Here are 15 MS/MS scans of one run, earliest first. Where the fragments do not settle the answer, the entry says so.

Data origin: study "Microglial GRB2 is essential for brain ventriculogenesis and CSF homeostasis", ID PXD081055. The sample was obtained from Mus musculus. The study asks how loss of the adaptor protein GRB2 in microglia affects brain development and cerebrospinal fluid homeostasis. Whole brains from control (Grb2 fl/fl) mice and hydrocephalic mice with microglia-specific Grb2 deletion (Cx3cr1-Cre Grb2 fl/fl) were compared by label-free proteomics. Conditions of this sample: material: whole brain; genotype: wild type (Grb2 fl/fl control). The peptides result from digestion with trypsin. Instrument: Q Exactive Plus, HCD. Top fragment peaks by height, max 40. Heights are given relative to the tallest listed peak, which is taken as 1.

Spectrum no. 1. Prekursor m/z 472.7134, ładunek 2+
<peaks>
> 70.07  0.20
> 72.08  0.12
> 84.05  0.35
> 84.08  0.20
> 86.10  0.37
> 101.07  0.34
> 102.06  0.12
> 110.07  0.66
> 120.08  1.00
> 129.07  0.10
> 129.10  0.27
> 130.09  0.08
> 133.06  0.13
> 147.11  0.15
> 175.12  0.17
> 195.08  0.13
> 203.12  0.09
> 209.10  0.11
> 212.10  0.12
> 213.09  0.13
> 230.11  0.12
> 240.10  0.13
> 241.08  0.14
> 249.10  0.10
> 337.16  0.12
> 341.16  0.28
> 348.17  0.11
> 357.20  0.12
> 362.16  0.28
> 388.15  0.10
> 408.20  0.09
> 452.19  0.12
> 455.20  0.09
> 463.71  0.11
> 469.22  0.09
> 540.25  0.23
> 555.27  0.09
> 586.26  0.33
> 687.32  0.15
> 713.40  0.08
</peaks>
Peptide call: SSQFTSC(cam)K 30%
Fragment ions: {"84.05": "imm(Q-NH3)", "84.08": "imm(K-NH3)", "101.07": "imm(Q)", "120.08": "imm(F)", "129.10": "y1-H2O", "130.09": "y1-NH3", "147.11": "y1", "463.71": "p-H2O++"}

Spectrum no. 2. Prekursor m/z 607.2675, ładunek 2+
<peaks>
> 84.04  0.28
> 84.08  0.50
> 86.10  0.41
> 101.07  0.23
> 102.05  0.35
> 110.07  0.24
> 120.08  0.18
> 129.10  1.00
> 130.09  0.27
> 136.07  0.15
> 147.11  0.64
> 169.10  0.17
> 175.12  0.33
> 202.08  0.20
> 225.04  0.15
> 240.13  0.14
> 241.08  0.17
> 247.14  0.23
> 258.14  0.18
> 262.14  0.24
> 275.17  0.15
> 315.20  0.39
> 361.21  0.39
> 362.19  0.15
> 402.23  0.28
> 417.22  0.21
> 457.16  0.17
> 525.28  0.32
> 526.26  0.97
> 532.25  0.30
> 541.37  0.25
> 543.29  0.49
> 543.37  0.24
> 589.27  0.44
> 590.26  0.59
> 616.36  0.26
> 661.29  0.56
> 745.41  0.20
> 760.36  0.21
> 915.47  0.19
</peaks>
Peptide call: unassigned

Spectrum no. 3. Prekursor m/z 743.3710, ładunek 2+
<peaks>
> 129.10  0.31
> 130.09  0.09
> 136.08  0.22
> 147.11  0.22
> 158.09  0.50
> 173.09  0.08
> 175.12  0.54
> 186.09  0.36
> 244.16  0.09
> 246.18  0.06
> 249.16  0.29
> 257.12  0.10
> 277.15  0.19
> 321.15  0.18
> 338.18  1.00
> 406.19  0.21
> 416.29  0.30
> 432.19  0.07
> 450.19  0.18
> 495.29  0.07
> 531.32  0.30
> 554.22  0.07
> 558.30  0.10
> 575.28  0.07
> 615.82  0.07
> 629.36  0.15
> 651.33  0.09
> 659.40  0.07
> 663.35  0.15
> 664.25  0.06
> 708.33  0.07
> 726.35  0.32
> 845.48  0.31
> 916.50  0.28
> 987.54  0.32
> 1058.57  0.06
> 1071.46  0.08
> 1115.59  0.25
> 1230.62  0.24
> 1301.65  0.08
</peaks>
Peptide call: unassigned

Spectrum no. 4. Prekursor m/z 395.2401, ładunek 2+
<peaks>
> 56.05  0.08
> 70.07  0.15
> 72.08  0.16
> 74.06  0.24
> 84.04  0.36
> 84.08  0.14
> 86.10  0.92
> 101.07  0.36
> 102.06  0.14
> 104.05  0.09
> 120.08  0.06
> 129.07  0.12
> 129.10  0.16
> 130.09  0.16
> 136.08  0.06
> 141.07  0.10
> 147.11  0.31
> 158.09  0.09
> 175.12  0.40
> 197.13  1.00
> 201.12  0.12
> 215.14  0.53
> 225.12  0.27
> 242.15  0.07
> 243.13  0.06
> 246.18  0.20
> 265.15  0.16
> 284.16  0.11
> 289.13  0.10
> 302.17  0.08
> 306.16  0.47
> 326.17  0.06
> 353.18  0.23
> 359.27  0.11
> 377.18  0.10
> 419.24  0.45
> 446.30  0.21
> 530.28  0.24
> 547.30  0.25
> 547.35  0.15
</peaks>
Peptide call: ELTSLVK 90%
Fragment ions: {"72.08": "imm(V)", "74.06": "imm(T)", "84.04": "imm(E-H2O)", "84.08": "imm(K-NH3)", "86.10": "imm(L/I)", "102.06": "a1", "129.10": "y1-H2O", "130.09": "y1-NH3", "147.11": "y1", "215.14": "a2", "225.12": "b2-H2O", "243.13": "b2", "246.18": "y2", "284.16": "LTS-H2O internal", "302.17": "LTS internal", "326.17": "b3-H2O", "359.27": "y3", "446.30": "y4", "547.35": "y5"}

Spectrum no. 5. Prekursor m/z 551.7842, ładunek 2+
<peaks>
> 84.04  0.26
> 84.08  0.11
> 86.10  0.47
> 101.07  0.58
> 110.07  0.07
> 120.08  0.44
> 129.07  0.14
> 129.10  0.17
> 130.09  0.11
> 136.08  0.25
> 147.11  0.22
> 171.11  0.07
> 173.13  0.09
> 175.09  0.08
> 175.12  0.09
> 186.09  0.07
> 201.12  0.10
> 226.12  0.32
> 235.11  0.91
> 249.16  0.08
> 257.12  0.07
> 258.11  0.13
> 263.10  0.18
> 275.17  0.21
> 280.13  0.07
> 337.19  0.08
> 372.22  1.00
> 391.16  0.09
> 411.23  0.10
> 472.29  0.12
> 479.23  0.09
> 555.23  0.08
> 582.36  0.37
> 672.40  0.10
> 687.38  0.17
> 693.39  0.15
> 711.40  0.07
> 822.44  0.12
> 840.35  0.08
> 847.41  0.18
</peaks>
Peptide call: DFQEPLPQK isolated at M+1 90%
Fragment ions: {"84.04": "imm(E-H2O)", "84.08": "imm(K-NH3)", "86.10": "imm(L/I)", "101.07": "imm(Q)", "120.08": "imm(F)", "129.10": "y1-H2O", "130.09": "y1-NH3", "147.11": "y1", "226.12": "PQ internal", "235.11": "a2", "258.11": "QE internal", "263.10": "b2", "275.17": "y2", "372.22": "y3", "391.16": "b3", "411.23": "y7-H2O++", "582.36": "y5", "693.39": "y6-H2O", "711.40": "y6", "822.44": "y7-NH3"}

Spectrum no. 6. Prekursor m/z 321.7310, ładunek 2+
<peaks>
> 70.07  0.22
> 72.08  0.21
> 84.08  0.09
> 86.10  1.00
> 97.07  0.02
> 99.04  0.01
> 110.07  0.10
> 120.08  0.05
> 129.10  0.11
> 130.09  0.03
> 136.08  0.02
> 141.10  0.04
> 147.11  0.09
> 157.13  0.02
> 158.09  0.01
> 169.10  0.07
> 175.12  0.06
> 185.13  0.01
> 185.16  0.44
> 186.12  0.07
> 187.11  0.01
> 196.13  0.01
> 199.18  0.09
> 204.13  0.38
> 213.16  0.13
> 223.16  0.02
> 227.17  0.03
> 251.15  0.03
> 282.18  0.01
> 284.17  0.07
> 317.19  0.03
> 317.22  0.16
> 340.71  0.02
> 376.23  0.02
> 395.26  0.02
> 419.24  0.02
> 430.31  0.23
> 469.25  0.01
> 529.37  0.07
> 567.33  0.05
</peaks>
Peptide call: none found

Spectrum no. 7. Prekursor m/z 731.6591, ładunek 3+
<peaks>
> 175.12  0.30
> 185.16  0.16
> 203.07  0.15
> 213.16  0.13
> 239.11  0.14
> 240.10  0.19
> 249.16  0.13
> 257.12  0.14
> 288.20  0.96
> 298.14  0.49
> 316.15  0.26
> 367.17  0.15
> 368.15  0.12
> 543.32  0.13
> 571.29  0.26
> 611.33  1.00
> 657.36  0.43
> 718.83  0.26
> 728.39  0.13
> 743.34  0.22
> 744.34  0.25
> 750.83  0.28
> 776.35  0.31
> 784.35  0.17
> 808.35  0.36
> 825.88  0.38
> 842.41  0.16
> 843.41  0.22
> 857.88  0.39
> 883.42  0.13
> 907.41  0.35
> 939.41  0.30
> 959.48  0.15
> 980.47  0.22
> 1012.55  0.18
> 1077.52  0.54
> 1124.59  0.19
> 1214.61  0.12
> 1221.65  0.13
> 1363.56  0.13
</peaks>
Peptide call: none found

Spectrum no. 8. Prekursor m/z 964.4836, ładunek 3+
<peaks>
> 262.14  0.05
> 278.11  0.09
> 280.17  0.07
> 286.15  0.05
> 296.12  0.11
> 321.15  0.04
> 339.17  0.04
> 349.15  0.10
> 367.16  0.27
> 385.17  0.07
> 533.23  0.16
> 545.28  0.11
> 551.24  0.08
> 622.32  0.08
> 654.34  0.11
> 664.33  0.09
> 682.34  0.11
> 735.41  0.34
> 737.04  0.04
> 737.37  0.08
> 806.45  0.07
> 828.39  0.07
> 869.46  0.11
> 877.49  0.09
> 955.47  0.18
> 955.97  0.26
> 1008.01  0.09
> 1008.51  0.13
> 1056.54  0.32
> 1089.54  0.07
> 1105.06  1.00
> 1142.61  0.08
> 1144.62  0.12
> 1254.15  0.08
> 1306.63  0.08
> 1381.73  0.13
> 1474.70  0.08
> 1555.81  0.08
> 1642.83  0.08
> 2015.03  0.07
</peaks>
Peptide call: unknown

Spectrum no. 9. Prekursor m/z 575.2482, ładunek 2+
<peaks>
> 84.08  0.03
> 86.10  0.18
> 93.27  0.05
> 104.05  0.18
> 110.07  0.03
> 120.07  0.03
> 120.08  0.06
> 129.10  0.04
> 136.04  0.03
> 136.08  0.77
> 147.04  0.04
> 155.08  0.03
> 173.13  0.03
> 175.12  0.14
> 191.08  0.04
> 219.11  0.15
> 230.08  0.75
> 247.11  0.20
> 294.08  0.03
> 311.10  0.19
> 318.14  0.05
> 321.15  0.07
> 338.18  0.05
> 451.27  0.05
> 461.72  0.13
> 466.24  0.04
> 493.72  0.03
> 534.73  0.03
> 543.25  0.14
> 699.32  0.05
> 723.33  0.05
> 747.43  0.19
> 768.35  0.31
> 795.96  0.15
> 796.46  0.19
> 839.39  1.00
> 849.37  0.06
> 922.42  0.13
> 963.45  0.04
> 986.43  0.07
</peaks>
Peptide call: unidentified

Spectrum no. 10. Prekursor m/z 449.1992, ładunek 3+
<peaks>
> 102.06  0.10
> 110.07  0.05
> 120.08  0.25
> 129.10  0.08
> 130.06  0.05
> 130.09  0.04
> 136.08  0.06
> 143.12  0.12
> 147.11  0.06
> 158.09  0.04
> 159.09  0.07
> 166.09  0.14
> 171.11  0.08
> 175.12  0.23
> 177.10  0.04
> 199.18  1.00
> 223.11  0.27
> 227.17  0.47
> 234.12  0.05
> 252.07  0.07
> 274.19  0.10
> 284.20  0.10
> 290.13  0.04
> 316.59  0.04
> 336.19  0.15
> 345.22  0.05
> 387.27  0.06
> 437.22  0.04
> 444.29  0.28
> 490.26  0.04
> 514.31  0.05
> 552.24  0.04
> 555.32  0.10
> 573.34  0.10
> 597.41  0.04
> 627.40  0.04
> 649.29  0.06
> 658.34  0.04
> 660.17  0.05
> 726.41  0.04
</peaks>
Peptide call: no confident match

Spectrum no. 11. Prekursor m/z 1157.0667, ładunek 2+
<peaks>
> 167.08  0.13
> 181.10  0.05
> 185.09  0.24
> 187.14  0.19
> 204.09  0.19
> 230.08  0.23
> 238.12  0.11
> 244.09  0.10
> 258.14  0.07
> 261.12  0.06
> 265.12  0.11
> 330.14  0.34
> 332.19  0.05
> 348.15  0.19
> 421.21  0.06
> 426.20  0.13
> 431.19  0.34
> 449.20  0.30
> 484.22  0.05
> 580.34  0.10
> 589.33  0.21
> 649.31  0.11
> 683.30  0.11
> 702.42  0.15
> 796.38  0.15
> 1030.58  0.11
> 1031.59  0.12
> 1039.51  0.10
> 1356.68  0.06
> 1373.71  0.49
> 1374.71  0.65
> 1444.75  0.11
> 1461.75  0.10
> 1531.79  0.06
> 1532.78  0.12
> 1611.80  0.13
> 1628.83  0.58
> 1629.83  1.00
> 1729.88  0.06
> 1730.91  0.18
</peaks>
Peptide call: unassigned

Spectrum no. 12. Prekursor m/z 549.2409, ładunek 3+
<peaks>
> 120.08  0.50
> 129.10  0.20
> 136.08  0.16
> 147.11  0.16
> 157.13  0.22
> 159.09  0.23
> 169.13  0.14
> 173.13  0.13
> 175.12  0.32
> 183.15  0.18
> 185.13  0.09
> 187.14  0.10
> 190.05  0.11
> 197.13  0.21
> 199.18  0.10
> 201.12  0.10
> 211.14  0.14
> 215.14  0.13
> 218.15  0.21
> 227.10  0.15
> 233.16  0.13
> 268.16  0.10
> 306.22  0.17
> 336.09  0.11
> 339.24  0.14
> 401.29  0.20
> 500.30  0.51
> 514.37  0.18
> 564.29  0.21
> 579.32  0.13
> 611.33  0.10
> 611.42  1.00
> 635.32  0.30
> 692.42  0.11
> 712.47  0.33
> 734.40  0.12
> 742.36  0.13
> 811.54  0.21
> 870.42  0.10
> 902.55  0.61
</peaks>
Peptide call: no confident match

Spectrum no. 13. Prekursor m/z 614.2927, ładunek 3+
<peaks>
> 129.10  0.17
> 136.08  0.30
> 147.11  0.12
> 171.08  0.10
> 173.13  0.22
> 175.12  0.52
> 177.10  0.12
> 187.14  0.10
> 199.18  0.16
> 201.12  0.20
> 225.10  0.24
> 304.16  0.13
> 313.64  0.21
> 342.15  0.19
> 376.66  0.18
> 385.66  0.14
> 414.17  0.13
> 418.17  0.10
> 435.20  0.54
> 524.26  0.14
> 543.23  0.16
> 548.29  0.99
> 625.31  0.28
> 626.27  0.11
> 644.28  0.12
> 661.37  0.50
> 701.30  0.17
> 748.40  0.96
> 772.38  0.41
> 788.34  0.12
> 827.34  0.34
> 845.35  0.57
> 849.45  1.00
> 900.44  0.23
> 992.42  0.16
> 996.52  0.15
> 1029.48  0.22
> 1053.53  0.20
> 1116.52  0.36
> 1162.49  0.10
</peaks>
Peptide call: unknown

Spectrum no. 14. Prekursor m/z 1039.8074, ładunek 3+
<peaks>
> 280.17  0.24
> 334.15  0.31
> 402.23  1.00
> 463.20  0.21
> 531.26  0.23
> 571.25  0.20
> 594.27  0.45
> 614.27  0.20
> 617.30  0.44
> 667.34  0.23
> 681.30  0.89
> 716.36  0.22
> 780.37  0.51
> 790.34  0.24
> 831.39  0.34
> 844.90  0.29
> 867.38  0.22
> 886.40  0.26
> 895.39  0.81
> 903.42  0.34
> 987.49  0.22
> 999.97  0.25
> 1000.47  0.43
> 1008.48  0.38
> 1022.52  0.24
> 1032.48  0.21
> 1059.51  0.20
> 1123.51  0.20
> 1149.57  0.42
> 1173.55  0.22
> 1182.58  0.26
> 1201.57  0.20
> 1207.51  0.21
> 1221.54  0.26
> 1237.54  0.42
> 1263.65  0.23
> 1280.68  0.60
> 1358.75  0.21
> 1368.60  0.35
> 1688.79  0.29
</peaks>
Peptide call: LMSANASDLPLSIEC(cam)FMNDIDVSGTM(ox)NR 90%
Fragment ions: {"571.25": "b6-NH3", "594.27": "y5", "617.30": "y6-CH4SO", "681.30": "y6", "780.37": "y7", "790.34": "b8", "831.39": "y8-CH4SO", "886.40": "b9-NH3", "895.39": "y8", "903.42": "b9", "1000.47": "b10", "1008.48": "y9", "1059.51": "y10-CH4SO", "1123.51": "y10", "1173.55": "y11-CH4SO", "1182.58": "b12-H2O", "1237.54": "y11", "1368.60": "y12"}

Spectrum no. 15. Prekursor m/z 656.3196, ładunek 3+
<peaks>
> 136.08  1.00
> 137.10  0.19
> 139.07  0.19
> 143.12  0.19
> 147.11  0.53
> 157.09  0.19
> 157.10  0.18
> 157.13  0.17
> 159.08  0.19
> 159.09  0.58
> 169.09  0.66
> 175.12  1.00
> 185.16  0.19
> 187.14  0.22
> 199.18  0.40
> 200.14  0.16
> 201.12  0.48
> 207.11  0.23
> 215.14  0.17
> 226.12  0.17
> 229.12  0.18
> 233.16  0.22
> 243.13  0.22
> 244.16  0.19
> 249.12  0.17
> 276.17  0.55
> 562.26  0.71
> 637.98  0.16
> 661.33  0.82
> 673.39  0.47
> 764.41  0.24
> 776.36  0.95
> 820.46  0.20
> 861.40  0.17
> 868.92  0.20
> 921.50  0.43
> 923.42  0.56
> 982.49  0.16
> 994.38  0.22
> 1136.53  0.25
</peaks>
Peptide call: no peptide assigned